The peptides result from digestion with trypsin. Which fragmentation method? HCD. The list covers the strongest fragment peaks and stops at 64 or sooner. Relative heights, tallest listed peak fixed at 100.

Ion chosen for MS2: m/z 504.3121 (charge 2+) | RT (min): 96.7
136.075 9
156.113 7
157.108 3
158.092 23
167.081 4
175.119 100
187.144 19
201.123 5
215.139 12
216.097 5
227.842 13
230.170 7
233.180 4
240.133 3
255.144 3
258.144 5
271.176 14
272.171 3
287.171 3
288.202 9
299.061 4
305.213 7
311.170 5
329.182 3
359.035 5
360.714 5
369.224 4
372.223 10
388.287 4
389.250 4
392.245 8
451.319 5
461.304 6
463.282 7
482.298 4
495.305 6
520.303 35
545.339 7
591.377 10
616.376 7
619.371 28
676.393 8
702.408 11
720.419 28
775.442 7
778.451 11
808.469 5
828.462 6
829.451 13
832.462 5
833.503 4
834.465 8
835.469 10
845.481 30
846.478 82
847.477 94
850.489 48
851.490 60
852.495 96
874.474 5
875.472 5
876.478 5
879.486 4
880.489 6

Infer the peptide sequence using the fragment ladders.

The precursor at m/z 504.3121, charge 2+, has a neutral mass of 1006.610 Da.

Stepping through the y ions from the C-terminus, beginning from water plus a proton (19.018):
y1 175.119: +156.101 = R
y2 288.202: +113.083 = L/I
y3 389.250: +101.048 = T
y? 545.339: +156.089 = a gap that could be R, or G + V
y? 616.376: +71.037 = A
End of the y ladder to MH+: 391.24 = S with the terminal +304.21

b series, N-terminal residue first, counted from a proton (1.007):
b1 392.245: +391.238 = S with the terminal +304.21
b2 463.282: +71.037 = A
b3 520.303: +57.021 = G
b4 619.371: +99.068 = V
b5 720.419: +101.048 = T
b6 833.503: +113.084 = L/I
Last b ion to MH+ minus water: 156.10 = R

The sequence assigned to this spectrum is (+304.21)-SAGVTLR, and its computed mass is 1006.610 Da. The mass differences alone cannot distinguish L from I.

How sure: firm, 99%
Ions assigned:
157.108	y1-H2O
158.092	y1-NH3
175.119	y1
240.133	int(GVT-H2O)
258.144	int(GVT)
271.176	y2-NH3
288.202	y2
305.213	tag ion
329.182	int(AGVT)
372.223	y3-NH3
389.250	y3
392.245	b1
463.282	b2
495.305	precursor-H2O(2+)
520.303	b3
545.339	y5
591.377	a4
616.376	y6
619.371	b4
702.408	b5-H2O
720.419	b5
833.503	b6